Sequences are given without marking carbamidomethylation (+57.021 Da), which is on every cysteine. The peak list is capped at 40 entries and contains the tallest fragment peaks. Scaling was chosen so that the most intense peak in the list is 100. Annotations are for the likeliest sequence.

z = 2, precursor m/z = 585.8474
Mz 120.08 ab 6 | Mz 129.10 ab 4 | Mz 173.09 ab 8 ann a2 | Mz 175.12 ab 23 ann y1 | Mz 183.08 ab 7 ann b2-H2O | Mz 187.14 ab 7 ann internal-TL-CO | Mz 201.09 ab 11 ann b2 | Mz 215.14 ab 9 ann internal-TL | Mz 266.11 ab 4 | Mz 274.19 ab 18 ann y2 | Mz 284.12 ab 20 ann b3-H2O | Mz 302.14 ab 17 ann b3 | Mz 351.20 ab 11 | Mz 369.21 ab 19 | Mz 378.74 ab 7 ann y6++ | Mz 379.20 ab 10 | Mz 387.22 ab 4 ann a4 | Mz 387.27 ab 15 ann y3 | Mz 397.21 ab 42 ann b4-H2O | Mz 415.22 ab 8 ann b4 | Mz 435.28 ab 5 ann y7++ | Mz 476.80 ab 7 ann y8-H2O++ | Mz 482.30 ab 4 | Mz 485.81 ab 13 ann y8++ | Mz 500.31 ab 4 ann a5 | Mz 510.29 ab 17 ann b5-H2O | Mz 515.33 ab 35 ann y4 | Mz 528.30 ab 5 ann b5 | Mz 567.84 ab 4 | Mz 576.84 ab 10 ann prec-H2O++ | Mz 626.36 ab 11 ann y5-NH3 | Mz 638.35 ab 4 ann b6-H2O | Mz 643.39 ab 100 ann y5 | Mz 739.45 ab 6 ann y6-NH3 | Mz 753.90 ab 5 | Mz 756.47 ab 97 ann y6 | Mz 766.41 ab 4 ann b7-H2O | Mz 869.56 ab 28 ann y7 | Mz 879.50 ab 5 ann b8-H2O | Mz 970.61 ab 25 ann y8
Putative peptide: EATLLQQLVR, probability 99%
Modified residues: none; Mass error: +2.9 ppm; Share of listed intensity explained: 90%; Protein: Ankyrin repeat and MYND domain-containing protein 2 (ANKMY2, Q8IV38); Protein positions: 278-287; Taxon: Homo sapiens; Order taken from the database: E1-A2

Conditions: Species: Homo sapiens. Fragment ions were generated by HCD.